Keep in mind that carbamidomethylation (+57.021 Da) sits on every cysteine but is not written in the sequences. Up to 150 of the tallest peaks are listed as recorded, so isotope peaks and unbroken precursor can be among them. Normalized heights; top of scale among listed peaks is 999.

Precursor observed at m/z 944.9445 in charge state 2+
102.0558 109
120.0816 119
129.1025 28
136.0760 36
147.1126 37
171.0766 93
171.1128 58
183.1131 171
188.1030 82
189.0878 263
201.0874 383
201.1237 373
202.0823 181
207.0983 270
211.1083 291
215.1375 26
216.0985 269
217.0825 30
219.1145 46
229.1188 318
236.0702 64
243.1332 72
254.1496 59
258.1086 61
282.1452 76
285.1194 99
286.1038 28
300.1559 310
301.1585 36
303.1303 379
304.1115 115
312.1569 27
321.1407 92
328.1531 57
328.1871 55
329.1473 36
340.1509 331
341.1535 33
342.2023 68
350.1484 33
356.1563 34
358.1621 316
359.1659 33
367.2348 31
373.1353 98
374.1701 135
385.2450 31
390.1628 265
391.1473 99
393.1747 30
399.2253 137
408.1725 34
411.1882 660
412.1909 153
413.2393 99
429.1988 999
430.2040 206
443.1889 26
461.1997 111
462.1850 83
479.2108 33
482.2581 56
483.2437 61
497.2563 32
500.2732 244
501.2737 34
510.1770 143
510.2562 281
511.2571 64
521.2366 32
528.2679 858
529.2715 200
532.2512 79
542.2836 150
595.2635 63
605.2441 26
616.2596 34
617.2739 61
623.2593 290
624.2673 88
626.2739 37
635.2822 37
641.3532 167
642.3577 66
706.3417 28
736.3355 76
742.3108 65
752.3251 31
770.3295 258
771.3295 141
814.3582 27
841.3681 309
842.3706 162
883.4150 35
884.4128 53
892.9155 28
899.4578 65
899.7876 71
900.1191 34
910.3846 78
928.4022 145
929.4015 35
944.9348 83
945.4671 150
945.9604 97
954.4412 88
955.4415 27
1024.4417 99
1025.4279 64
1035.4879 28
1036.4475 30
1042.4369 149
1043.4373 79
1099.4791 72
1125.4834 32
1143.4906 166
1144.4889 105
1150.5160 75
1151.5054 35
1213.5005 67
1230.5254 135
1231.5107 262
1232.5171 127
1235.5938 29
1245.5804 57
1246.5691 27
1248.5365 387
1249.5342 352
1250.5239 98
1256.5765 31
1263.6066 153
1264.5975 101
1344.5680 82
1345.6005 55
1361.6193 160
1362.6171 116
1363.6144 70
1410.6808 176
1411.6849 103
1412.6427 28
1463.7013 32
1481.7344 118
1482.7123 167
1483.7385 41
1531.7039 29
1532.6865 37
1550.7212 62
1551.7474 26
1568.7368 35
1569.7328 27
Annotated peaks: a1 102.0558 | Imm-F 120.0816 | int. AV 171.1128 | int. NT-CO 188.1030 | y2-H2O 189.0878 | int. EA 201.0874 | a2 201.1237 | int. SN 202.0823 | y2 207.0983 | b2-H2O 211.1083 | int. NT 216.0985 | int. FA 219.1145 | b2 229.1188 | int. VEA-H2O 282.1452 | int. VEA 300.1559 | int. VEA 13C 301.1585 | y3-H2O 303.1303 | y3-NH3 304.1115 | y3 321.1407 | b3-H2O 340.1509 | b3-H2O 13C 341.1535 | int. PDH 350.1484 | b3 358.1621 | b3 13C 359.1659 | int. ASNT 374.1701 | y4-H2O 390.1628 | y4-NH3 391.1473 | int. VEAV 399.2253 | y4 408.1725 | b4-H2O 411.1882 | b4-H2O 13C 412.1909 | int. EAVI 413.2393 | b4 429.1988 | b4 13C 430.2040 | y5-H2O 461.1997 | y5-NH3 462.1850 | y5 479.2108 | a5 500.2732 | a5 13C 501.2737 | int. PDHC 510.1770 | b5-H2O 510.2562 | b5-H2O 13C 511.2571 | b5 528.2679 | b5 13C 529.2715 | y11-NH3^2 616.2596 | int. PDHCI 623.2593 | int. PDHCI 13C 624.2673 | y6 626.2739 | b6 641.3532 | b6 13C 642.3577 | int. PDHCIF 770.3295 | int. PDHCIF 13C 771.3295 | b16-H2O^2 883.4150 | y9 1036.4475 | b10 1150.5160 | y11-H2O 1230.5254 | y11-NH3 1231.5107 | y11-NH3 13C 1232.5171 | y11 1248.5365 | y11 13C 1249.5342 | b11 1263.6066 | y12 1361.6193 | y12 13C 1362.6171 | y12 13C2 1363.6144 | b12 1410.6808 | b12 13C 1411.6849 | b13-H2O 1463.7013 | b14-H2O 1550.7212 | b14 1568.7368 | b14 13C 1569.7328
Putative peptide: EVEAVIPDHCIFASNTS, high
Formula: C81H125N21O29S
Backbone bonds with an ion: 12 of 16
From protein: Trifunctional enzyme subunit alpha, mitochondrial (HADHA, P40939)
Protein positions: 461-477
Observed mass: 1887.874 Da
Order taken from the database: E1-V2, P7-D8, H9-C10, T16-S17

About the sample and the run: Sample origin: Homo sapiens. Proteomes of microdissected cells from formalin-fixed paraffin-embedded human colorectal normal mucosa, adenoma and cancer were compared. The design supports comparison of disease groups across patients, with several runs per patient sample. Recorded for this sample: material: colorectal tissue, microdissected cells (FFPE); clinical group: adenoma. The fragments were produced by HCD.